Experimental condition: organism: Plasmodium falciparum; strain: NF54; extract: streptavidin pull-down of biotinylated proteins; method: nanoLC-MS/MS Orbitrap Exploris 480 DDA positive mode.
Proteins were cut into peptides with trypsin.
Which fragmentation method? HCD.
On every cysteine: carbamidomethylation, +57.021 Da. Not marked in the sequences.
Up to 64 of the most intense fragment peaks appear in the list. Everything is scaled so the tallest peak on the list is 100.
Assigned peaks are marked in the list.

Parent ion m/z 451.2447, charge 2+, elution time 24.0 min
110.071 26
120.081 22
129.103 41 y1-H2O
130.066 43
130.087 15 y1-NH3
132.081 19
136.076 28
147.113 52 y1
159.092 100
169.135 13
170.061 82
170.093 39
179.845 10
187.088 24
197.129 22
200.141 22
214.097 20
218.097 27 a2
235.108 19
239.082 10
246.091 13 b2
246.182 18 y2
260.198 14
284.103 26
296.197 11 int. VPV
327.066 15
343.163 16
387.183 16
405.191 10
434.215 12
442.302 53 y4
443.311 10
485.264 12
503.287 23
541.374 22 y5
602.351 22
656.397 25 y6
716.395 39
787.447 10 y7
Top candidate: NMDVPVVK - very strong, 99%
Modified residues: none
Precursor error: +1.1 ppm
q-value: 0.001
Measured neutral mass: 900.475 Da
Peptide ends: one end was not made by the enzyme